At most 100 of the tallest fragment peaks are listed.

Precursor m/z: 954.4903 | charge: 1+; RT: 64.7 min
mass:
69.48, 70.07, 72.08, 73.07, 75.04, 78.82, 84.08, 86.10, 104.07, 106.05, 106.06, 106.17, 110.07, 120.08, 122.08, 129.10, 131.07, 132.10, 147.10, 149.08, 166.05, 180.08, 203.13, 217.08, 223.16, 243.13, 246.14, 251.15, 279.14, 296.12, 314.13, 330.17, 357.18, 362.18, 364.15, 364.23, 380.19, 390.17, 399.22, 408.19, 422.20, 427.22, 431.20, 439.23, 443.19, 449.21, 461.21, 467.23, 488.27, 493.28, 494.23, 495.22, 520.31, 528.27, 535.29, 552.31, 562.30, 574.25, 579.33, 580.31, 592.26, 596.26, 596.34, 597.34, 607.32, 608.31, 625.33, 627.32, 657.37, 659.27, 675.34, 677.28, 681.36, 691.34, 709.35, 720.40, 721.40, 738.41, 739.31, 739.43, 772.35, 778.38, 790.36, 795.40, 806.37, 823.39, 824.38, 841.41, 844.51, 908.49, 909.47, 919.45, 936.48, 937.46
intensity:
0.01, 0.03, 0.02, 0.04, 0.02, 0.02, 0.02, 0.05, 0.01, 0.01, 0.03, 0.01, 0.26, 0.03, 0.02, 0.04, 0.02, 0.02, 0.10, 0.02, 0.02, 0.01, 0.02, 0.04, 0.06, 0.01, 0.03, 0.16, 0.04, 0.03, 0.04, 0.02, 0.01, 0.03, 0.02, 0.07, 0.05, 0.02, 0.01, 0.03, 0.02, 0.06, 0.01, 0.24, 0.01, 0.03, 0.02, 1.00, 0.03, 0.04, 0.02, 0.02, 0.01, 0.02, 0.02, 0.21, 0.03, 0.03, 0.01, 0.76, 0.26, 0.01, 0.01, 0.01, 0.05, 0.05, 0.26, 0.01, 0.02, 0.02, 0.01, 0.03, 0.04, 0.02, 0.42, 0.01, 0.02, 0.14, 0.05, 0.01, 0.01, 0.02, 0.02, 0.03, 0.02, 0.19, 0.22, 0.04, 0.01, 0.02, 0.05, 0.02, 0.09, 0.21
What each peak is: 86.10: imm(L/I); 110.07: imm(H); 132.10: y1; 217.08: b2; 223.16: int(LH-CO); 243.13: int(EL); 246.14: y2; 251.15: int(LH); 330.17: b3; 357.18: y3-H2O; 362.18: int(ELH-H2O); 364.23: int(LHI); 380.19: int(ELH); 439.23: a4; 449.21: b4-H2O; 467.23: b4; 488.27: y4; 493.28: int(ELHI); 494.23: int(HIEN); 552.31: a5; 562.30: b5-H2O; 580.31: b5; 607.32: y5-H2O; 608.31: y5-NH3; 625.33: y5; 681.36: a6; 691.34: b6-H2O; 709.35: b6; 720.40: y6-H2O; 738.41: y6; 795.40: a7; 806.37: b7-NH3; 823.39: b7; 936.48: precursor-H2O; 937.46: precursor-NH3
Putative IDs:
#1 SELHIENL (prob. 0.99)
Calculated mass: 953.4818 Da
Explained intensity: 72%
Bonds covered: 6 of 7
Source protein: Basigin (BSG, P35613)
Position in protein: 283-290
Organism: Homo sapiens
Neutral mass: 953.483 Da
Residues the ladder does not order: S1-E2

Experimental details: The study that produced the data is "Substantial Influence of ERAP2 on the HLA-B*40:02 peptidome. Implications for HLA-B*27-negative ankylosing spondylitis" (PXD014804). The sample originates from Homo sapiens. Sample conditions: strain: HMy2.C1R transfected with HLA-B*40:02; material: B lymphoblastoid cells; extract: HLA class I-bound peptides (W6/32 immunoaffinity, acid elution). The workflow contained no protease digestion step. Instrument and fragmentation method: Q Exactive, HCD.